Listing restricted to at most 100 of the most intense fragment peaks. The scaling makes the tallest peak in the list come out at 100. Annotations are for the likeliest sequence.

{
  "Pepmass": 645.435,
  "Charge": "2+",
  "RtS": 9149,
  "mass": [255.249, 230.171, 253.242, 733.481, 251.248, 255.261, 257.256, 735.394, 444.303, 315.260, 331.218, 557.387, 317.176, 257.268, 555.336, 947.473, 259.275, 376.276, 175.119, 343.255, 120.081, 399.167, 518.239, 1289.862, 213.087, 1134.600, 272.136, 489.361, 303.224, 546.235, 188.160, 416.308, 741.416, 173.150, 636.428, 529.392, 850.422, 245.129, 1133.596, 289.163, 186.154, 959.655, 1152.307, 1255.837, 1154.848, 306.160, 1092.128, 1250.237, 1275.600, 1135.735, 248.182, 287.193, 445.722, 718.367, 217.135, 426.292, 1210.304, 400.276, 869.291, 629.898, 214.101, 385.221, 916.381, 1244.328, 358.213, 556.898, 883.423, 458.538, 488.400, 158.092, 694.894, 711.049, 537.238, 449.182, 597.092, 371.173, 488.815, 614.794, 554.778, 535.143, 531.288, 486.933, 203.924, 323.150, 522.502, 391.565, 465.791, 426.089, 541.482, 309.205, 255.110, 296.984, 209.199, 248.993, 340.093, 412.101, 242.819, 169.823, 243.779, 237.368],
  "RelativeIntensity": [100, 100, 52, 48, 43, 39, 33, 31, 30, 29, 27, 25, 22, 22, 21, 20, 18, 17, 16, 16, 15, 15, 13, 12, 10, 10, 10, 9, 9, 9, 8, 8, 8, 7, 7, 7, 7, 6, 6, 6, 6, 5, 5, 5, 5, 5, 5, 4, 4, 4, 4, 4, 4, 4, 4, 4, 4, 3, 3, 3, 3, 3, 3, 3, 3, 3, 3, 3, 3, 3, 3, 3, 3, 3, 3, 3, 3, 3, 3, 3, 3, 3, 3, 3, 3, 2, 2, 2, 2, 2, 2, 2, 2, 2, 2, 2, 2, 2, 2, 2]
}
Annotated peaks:
y1 +K(+229.16): 376.28
y2 +L: 489.36
y3 +F: 636.43
y4 +P: 733.48
y6 +LL: 959.66
b1 +(+229.16)-T: 331.22
b2 +L: 444.30
b3 +L: 557.39
b2-H2O: 426.29
a1: 303.22
a2: 416.31
a3: 529.39
precursor: 1289.86
immonium F: 120.08
intact tag: 230.17
Putative peptide: (+229.16)-TLLPFLK(+229.16)
Probability correct: 0.98
Modifications: a TMT 6/10/11-plex tag on the N-terminus and a TMT 6/10/11-plex tag on K7
Elemental formula: C58[13C]8H110N10[15N]2O13
Share of listed intensity explained: 30%
Bonds covered: 6 of 6
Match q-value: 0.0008
Residues whose order the peaks leave open: none

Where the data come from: This sample is of Cyprinodon variegatus origin. Enzymatic digestion was performed using trypsin. Run on LTQ Orbitrap Elite.